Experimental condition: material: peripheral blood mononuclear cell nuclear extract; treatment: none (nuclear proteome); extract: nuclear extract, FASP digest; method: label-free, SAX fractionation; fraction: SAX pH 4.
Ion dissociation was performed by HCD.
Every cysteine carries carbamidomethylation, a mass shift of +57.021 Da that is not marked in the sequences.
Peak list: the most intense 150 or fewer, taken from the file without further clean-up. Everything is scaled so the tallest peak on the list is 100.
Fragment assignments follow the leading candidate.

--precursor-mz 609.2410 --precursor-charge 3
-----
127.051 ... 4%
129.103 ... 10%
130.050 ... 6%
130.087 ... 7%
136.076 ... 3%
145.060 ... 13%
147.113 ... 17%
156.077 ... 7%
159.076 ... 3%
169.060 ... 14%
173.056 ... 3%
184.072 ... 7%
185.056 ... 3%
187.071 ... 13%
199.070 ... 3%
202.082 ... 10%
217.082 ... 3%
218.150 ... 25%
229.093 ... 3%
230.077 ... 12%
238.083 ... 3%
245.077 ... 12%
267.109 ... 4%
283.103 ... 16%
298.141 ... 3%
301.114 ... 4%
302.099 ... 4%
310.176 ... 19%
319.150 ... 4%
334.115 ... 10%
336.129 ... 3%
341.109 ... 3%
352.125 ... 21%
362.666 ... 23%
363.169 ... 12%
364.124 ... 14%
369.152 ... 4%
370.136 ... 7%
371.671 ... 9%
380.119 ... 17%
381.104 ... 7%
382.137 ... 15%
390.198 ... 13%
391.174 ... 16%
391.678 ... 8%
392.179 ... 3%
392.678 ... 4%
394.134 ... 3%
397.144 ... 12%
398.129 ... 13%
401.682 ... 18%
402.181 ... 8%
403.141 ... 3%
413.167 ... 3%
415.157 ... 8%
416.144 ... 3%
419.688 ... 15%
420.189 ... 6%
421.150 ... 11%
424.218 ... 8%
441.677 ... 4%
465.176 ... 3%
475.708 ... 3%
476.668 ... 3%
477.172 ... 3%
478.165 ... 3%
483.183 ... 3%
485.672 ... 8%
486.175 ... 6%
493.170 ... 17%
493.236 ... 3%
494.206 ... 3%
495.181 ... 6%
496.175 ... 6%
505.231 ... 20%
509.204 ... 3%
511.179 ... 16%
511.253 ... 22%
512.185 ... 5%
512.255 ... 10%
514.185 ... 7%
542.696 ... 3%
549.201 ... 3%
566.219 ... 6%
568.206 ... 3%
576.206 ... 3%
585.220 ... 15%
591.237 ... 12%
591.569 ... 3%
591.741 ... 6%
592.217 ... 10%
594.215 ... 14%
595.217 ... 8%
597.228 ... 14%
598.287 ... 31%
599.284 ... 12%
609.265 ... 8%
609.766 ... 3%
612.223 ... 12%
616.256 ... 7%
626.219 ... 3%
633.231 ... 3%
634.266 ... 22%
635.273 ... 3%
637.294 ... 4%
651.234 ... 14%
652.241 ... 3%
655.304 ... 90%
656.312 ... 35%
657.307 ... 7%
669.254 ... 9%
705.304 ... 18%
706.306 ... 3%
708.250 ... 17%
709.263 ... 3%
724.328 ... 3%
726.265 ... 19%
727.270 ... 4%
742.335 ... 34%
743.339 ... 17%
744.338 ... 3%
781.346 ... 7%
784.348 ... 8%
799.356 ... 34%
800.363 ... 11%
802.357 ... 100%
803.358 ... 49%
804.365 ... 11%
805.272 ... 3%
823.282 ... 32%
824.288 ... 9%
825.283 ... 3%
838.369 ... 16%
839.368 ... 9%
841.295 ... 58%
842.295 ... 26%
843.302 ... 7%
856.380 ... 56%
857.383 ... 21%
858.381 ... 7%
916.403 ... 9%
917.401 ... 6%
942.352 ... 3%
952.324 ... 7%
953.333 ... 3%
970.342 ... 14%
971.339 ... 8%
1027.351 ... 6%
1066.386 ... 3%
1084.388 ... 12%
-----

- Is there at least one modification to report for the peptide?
  None to report.

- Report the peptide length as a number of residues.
  18 residues.

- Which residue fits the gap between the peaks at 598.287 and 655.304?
  The distance between the peaks is 57.017, which fits the residue mass of glycine (G), 57.021.

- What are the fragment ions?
    147.11 y1
  310.18 y2
  424.22 y3
  511.25 y4
  598.29 y5
  655.30 y6
  742.34 y7
  371.67 y7++
  799.36 y8
  856.38 y9
  245.08 b2
  382.14 b3
  511.18 b4
  612.22 b5
  669.25 b6
  726.27 b7
  841.30 b8
  421.15 b8++
  970.34 b9
  485.67 b9++
  1027.35 b10
  514.19 b10++
  1084.39 b11
  542.70 b11++
  129.10 y1-H2O
  130.09 y1-NH3
  493.24 y4-H2O
  637.29 y6-H2O
  319.15 y6-H2O++
  724.33 y7-H2O
  362.67 y7-H2O++
  781.35 y8-H2O
  391.17 y8-H2O++
  838.37 y9-H2O
  419.69 y9-H2O++
  364.12 b3-H2O
  493.17 b4-H2O
  594.22 b5-H2O
  651.23 b6-H2O
  708.25 b7-H2O
  823.28 b8-H2O
  952.32 b9-H2O
  476.67 b9-H2O++
  1066.39 b11-H2O
  217.08 a2
  483.18 a4
  127.05 GS-H2O internal
  145.06 GS internal
  159.08 TG internal
  169.06 EG-H2O internal
  173.06 GD internal
  184.07 SN-H2O internal
  187.07 EG internal
  202.08 SN internal
  230.08 GGD internal
  267.11 HE internal
  302.10 GDE internal
  136.08 imm. Y
  363.17 y7-H2O++ isotope
  391.68 y8-H2O++ isotope
  392.18 y8-H2O++ 2nd isotope
  420.19 y9-H2O++ isotope
  477.17 b9-H2O++ isotope
  486.18 b9++ isotope
  512.19 b4 isotope
  512.26 y4 isotope
  595.22 b5-H2O isotope
  599.28 y5 isotope
  652.24 b6-H2O isotope
  656.31 y6 isotope
  727.27 b7 isotope
  743.34 y7 isotope
  744.34 y7 2nd isotope
  800.36 y8 isotope
  824.29 b8-H2O isotope
  839.37 y9-H2O isotope
  842.30 b8 isotope
  843.30 b8 2nd isotope
  857.38 y9 isotope
  858.38 y9 2nd isotope
  953.33 b9-H2O isotope
  971.34 b9 isotope

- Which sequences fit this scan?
  EDHETGGDEGGSGSSNYK [high]

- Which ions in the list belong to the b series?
  b2, b3, b4, b5, b6, b7, b8, b9, b10 and b11.

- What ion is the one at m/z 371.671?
  The peak at m/z 371.671 is y7++: the last 7 residues (SGSSNYK), charge 2+.

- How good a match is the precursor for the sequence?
  The m/z calculates to 609.2418, so the error is -1.2 ppm.